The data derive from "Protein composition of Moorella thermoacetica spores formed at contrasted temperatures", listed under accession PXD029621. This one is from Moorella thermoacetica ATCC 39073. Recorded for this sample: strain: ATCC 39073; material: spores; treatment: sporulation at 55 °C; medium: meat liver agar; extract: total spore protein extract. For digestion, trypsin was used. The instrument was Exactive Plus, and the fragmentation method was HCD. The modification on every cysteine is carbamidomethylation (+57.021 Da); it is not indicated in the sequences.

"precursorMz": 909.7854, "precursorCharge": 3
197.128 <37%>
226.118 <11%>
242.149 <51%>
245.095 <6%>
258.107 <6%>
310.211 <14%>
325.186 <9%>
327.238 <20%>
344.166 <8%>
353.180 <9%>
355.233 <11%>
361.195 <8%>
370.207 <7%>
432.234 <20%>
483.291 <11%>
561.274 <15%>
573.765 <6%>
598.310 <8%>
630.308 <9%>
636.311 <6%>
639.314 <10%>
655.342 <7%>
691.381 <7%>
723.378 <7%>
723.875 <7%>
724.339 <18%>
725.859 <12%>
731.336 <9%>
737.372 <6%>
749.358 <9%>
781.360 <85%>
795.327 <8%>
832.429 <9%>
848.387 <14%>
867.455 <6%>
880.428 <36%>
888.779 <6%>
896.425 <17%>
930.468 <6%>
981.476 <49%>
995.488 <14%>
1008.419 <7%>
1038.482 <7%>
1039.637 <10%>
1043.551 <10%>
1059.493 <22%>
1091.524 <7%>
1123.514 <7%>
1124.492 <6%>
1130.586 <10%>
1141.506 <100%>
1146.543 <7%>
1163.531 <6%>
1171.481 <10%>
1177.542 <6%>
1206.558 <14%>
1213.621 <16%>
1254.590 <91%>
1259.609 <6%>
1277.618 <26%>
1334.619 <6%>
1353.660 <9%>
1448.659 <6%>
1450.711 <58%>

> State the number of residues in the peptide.
Number of residues: 24.

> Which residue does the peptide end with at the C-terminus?
Arginine (R)

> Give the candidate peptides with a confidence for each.
LGALQGDKM[+15.9949]LSM[+15.9949]PVICTVGYEAWR
Confidence: high, 99%
Also possible: none close

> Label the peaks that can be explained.
1141.506 is y9+; 1254.590 is y10+; 781.360 is y6+; 1450.711 is y12+; 242.149 is b3+; 981.476 is y8+; 197.128 is internal PV; 880.428 is y7+; 1277.618 is b12+; 327.238 is a4+; 432.234 is y3+; 724.339 is y5+; 1213.621 is b12-CH4SO+; 561.274 is y4+; 310.211 is internal PVI; 725.859 is y12++; 355.233 is b4+; 483.291 is b5+; 1043.551 is b10+; 639.314 is b12++; 1130.586 is b11+; 1353.660 is y11+; 630.308 is b12-H2O++; 361.195 is y2+; 344.166 is internal M[+15.9949]PV; 370.207 is internal GALQ; 655.342 is b7+; 930.468 is b9+; 737.372 is b14++; 1259.609 is b12-H2O+; 245.095 is internal M[+15.9949]P